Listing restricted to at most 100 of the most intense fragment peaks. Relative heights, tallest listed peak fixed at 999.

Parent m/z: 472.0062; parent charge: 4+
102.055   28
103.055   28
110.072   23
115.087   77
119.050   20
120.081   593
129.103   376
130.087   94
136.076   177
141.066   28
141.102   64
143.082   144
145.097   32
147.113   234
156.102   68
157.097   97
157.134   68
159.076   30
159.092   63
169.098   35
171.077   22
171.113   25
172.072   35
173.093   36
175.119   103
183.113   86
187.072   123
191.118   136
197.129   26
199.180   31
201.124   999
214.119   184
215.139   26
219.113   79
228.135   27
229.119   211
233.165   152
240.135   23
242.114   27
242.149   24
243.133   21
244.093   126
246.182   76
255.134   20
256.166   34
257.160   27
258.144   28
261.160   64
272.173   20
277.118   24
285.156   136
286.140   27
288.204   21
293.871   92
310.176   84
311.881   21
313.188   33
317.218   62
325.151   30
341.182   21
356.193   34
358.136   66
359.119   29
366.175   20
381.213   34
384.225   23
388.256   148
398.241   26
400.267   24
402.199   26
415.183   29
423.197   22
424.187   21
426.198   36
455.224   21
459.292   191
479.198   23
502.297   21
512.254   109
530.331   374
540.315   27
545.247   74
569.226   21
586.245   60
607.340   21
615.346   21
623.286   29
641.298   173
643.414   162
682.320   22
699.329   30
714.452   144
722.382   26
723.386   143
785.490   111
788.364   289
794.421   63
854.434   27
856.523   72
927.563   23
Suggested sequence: DIGEGNLSTAAAAALAAAAVK (99%)
Modified residues: none | Precursor error: +0.2 ppm | Cleavages seen: 16 of 20 | Observed mass: 1883.996 Da
Interpreted peaks: 102.06 = imm E; 129.10 = y1-18; 130.09 = y1-17; 147.11 = y1; 201.12 = a2; 214.12 = internal-AAA; 229.12 = b2; 242.15 = internal-AAV; 244.09 = internal-GEG; 246.18 = y2; 256.17 = internal-AAL; 258.14 = a3; 285.16 = internal-GNL; 286.14 = b3; 313.19 = internal-AAAV; 317.22 = y3; 358.14 = internal-GEGN; 388.26 = y4; 415.18 = b4; 459.29 = y5; 530.33 = y6; 569.23 = b6-17; 586.25 = b6; 643.41 = y7; 699.33 = b7; 714.45 = y8; 785.49 = y9; 856.52 = y10; 927.56 = y11

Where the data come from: Species sampled: Homo sapiens. The sample: material: bladder tissue; method: LC-MS/MS, Q Exactive HF. The proteins were cleaved with trypsin. Fragmentation was carried out by HCD.